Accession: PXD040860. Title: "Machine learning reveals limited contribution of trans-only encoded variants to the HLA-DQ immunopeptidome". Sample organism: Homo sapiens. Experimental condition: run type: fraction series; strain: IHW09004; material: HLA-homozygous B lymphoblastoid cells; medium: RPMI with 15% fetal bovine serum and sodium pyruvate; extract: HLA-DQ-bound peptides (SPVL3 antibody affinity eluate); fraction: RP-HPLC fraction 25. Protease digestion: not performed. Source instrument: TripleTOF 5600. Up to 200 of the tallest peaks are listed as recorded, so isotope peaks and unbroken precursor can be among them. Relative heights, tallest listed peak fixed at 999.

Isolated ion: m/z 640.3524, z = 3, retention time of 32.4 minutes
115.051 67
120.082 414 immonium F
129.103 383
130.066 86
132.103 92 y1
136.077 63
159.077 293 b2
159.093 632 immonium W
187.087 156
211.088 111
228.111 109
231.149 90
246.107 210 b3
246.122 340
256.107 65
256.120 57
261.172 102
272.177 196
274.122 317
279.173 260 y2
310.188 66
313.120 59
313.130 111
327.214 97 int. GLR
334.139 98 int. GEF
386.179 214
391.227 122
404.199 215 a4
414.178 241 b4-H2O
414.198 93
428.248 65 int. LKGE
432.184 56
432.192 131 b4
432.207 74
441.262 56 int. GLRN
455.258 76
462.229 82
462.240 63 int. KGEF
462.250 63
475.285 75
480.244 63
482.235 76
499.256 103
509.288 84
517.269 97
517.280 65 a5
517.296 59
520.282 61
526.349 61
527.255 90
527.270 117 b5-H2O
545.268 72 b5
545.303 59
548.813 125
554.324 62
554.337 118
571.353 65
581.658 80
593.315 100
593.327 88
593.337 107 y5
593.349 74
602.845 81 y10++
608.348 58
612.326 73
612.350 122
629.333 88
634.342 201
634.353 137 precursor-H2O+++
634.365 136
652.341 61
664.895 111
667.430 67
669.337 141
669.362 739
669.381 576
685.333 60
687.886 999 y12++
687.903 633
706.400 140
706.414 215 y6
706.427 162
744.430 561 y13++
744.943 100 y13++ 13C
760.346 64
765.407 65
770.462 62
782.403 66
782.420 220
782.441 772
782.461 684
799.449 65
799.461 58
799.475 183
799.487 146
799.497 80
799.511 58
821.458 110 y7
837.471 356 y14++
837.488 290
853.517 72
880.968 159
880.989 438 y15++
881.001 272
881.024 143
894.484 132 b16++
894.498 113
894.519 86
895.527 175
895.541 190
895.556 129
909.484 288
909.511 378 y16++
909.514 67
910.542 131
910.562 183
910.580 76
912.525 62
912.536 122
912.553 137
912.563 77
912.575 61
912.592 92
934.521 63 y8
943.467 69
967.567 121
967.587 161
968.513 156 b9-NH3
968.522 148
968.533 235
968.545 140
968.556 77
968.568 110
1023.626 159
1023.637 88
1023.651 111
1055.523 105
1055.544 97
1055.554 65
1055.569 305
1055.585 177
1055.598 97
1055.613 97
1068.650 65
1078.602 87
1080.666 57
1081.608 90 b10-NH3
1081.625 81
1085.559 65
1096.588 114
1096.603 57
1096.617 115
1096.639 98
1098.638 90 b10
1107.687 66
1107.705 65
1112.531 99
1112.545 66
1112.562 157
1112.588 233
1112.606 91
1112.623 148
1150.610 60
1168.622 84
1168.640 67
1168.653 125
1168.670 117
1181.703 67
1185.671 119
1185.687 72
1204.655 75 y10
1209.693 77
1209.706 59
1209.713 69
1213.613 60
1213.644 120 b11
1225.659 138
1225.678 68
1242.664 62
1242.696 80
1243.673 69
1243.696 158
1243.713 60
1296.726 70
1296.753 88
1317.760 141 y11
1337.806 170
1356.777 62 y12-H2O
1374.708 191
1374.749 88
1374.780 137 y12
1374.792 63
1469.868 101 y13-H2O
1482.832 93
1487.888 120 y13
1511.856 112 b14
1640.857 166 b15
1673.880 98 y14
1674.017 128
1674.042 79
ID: TGSWIGLRNLDLKGEFI
ID confidence: secure, 99%
Formula: C88H139N23O25
Precursor mass error: +2.1 ppm
Matched intensity: 29%
Backbone bonds with an ion: 14 of 16
Taxon: Homo sapiens
Precursor neutral mass: 1918.035 Da
Order not shown by the fragments: R8-N9, K13-G14